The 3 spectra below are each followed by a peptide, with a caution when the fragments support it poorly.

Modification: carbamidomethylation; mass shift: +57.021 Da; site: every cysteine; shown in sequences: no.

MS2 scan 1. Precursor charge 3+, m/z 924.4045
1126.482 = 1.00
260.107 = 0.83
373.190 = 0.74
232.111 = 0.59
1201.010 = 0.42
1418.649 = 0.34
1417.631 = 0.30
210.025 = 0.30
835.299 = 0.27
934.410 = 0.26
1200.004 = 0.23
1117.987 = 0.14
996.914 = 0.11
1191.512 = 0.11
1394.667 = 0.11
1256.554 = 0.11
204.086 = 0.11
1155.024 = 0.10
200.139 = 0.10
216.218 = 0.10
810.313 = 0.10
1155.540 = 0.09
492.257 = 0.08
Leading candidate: CVLFPYGGCQGN[Deamidated]GNKFYSEKECR
Conf.: tentative, 45%
Runners-up: CVLFPYGGCQGNGN[Deamidated]KFYSEKECR, doubtful, 10%; CVLFPYGGCQ[Deamidated]GNGNKFYSEKECR, doubtful, 5%
Observed mass: 2770.192 Da
Marked peaks, taking the likeliest candidate: 232.11 = a2, 260.11 = b2, 373.19 = b3, 1117.99 = y19-NH3^2+, 1126.48 = y19^2+, 1191.51 = y20-NH3^2+, 1200.00 = y20^2+, 1256.55 = y21^2+, 1417.63 = y11

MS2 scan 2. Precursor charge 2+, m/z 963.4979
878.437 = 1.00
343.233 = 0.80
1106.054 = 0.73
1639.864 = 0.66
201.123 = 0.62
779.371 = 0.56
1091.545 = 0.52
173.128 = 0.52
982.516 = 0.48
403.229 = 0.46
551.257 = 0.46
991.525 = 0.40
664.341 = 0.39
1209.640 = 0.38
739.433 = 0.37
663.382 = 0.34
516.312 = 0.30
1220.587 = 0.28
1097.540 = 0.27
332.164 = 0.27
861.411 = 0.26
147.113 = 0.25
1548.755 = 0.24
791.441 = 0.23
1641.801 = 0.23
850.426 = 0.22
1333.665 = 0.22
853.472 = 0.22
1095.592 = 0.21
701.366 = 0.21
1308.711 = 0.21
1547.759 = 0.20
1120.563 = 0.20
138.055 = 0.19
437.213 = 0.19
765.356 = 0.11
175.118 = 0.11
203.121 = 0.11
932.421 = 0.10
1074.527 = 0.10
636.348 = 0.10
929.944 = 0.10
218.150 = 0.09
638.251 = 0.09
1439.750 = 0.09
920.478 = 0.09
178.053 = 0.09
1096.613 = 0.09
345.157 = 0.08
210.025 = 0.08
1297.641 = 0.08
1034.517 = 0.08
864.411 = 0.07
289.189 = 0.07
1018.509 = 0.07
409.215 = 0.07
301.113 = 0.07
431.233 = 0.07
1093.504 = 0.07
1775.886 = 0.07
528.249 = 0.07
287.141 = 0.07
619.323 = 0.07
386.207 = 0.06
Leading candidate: HNIEVLEGNEQFINAAK
Conf.: fairly confident, 90%
Monoisotopic mass: 1924.9643 Da; Cleavages seen: 12 of 16; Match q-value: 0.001; Observed mass: 1924.981 Da
Marked peaks: 147.11 = y1, 201.12 = y2-NH3, 218.15 = y2, 289.19 = y3, 301.11 = int EGN, 386.21 = y4-NH3, 403.23 = y4, 516.31 = y5, 663.38 = y6, 791.44 = y7, 920.48 = y8, 1034.52 = y9, 1074.53 = y10-NH3, 1091.55 = y10, 1220.59 = y11, 1333.67 = y12

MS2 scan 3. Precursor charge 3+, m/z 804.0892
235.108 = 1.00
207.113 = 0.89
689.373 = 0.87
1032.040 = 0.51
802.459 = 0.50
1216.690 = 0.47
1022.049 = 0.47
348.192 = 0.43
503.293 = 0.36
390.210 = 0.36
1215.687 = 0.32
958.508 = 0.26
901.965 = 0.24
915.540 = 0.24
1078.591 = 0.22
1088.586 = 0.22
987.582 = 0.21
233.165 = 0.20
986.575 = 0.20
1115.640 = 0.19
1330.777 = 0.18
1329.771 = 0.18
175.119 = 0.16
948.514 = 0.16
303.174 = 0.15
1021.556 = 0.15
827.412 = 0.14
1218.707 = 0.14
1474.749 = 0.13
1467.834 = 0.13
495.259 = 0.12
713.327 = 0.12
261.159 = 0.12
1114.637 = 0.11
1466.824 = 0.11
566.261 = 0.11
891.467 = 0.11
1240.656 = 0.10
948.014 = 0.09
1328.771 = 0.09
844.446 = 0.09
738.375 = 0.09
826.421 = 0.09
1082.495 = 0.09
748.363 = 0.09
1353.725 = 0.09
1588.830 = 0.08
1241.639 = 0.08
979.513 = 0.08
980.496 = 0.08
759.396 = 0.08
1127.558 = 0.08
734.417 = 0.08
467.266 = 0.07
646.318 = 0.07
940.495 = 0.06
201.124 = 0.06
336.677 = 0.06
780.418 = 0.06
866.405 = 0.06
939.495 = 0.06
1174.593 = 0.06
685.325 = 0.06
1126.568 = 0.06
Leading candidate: AYIFIDEAHITQALIWLSQR with a sodium ion in place of a proton (+21.982 Da) (unlocalised)
Conf.: fairly confident, 90%
Species: Homo sapiens; Observed mass: 2409.246 Da
Marked peaks: 175.12 = y1, 201.12 = int LS, 207.11 = a2, 233.17 = int IF-CO, 235.11 = b2, 261.16 = int IF, 303.17 = y2, 336.68 = y5-NH3^2+, 348.19 = b3, 390.21 = y3, 467.27 = a4, 495.26 = b4, 503.29 = y4, 689.37 = y5, 748.36 = b13^2+, 802.46 = y6, 844.45 = y14^2+, 901.97 = y15^2+, 915.54 = y7, 958.51 = y16^2+, 986.58 = y8, 987.58 = y8 M+1, 1032.04 = y17^2+, 1082.50 = b9, 1088.59 = y18^2+, 1114.64 = y9, 1215.69 = y10, 1216.69 = y10 M+1, 1328.77 = y11

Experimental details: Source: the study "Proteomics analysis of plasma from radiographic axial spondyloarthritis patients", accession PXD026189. The sample was sourced from Homo sapiens. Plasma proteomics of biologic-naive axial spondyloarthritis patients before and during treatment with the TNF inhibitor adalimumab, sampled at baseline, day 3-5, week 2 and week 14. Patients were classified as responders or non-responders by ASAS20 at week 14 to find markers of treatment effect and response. Conditions of this sample: material: depleted plasma; time: baseline; treatment: none (pre-treatment); clinical group: axial spondyloarthritis, non-responder. Protease for the digest: trypsin. Spectra from Q Exactive HF.